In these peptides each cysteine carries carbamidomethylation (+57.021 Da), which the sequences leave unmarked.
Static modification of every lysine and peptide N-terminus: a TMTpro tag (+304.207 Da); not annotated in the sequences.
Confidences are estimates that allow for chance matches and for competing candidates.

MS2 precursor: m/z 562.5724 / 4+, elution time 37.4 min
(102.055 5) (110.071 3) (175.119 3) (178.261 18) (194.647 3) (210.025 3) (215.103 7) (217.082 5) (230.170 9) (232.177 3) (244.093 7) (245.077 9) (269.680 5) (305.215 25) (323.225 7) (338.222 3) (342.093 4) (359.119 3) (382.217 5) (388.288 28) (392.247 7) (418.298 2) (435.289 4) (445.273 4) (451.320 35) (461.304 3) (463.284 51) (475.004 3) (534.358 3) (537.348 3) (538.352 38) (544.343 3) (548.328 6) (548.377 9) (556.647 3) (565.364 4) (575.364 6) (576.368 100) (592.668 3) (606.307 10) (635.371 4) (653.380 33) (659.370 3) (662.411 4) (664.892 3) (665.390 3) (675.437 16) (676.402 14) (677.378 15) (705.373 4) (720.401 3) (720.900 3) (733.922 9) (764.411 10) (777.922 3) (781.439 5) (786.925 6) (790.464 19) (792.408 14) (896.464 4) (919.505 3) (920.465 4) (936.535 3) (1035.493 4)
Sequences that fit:
* SALVDEKDQDSK: 99%
Chemical formula: C78[13C]21H166N18[15N]6O33; Theoretical neutral mass: 2246.2576 Da; Error: +1.3 ppm; Matched intensity: 76%; Backbone bonds with an ion: 11 of 11; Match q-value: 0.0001; Protein match: Glutaredoxin-related protein 5, mitochondrial (Glrx5, Q80Y14); Protein positions: 141-152; Precursor neutral mass: 2246.260 Da; Residues whose order the peaks leave open: none
Assignments:
(102.055 5) [E immonium] (110.071 3) [unknown] (175.119 3) [unknown] (178.261 18) [unknown] (194.647 3) [unknown] (210.025 3) [unknown] (215.103 7) [int(VD)] (217.082 5) [int(DE-CO)] (230.170 9) [unknown] (232.177 3) [unknown] (244.093 7) [int(DQ)] (245.077 9) [int(DE)] (269.680 5) [y2 2+] (305.215 25) [whole tag] (323.225 7) [unknown] (338.222 3) [unknown] (342.093 4) [unknown] (359.119 3) [int(DQD)] (382.217 5) [y4-H2O 2+] (388.288 28) [unknown] (392.247 7) [b1] (418.298 2) [unknown] (435.289 4) [a2] (445.273 4) [b2-H2O] (451.320 35) [y1] (461.304 3) [unknown] (463.284 51) [b2] (475.004 3) [unknown] (534.358 3) [unknown] (537.348 3) [unknown] (538.352 38) [y2] (544.343 3) [unknown] (548.328 6) [unknown] (548.377 9) [a3] (556.647 3) [unknown] (565.364 4) [unknown] (575.364 6) [unknown] (576.368 100) [b3] (592.668 3) [unknown] (606.307 10) [unknown] (635.371 4) [y3-H2O] (653.380 33) [y3] (659.370 3) [int(DEK-H2O)] (662.411 4) [unknown] (664.892 3) [y6 2+] (665.390 3) [y6 2+ isotope] (675.437 16) [b4] (676.402 14) [b7 2+] (677.378 15) [int(DEK)] (705.373 4) [unknown] (720.401 3) [y7-H2O 2+] (720.900 3) [y7-NH3 2+] (733.922 9) [b8 2+] (764.411 10) [y4-NH3] (777.922 3) [y8-H2O 2+] (781.439 5) [y4] (786.925 6) [y8 2+] (790.464 19) [b5] (792.408 14) [int(DEKD)] (896.464 4) [y5] (919.505 3) [b6] (920.465 4) [unknown] (936.535 3) [unknown] (1035.493 4) [unknown]

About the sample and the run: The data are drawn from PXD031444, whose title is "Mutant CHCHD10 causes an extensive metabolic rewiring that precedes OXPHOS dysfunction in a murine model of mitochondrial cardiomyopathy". The sample originates from Mus musculus. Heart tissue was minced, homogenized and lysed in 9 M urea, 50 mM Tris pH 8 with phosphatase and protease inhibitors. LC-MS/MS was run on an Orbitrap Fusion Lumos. The sample: material: heart. Digestion: trypsin. The measurements used Orbitrap Fusion Lumos as the mass spectrometer and HCD for fragmentation.